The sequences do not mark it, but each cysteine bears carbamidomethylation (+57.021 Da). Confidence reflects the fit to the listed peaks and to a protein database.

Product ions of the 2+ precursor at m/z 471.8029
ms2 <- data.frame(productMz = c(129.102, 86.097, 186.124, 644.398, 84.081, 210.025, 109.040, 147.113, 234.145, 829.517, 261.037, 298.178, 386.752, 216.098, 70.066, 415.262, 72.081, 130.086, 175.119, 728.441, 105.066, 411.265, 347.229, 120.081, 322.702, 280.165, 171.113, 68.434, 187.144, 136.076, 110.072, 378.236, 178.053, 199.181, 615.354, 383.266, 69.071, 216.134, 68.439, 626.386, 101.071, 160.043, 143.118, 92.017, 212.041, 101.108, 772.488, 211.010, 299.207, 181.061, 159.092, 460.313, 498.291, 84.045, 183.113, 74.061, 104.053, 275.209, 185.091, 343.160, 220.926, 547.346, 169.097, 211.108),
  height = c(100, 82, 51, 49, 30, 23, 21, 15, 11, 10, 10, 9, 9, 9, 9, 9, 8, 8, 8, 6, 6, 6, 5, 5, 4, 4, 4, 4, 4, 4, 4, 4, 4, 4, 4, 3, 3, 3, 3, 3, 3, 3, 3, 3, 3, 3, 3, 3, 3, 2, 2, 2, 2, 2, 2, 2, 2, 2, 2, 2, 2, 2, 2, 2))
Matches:
- IGKPSLLSK (confidence 0.99)
Modifications: none
Chemical formula: C43H79N11O12
Calculated monoisotopic mass: 941.5910 Da
Mass error: +0.3 ppm
Share of listed intensity explained: 63%
Precursor neutral mass: 941.591 Da
Order not shown by the fragments: none
Assigned peaks: 70.066 is imm. P, 84.081 is imm. K-NH3, 86.097 is imm. L/I, 101.108 is imm. K, 129.102 is y1-H2O, 130.086 is y1-NH3, 143.118 is a2, 147.113 is y1, 171.113 is b2, 216.134 is y2-H2O, 234.145 is y2, 280.165 is int PSL-H2O, 298.178 is int PSL, 299.207 is b3, 322.702 is y6 2+, 347.229 is y3, 378.236 is y7-NH3 2+, 386.752 is y7 2+, 415.262 is y8 2+, 460.313 is y4, 498.291 is int PSLLS, 547.346 is y5, 626.386 is y6-H2O, 644.398 is y6, 772.488 is y7, 829.517 is y8

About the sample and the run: Taxon: Arabidopsis thaliana. Proteins were digested with trypsin.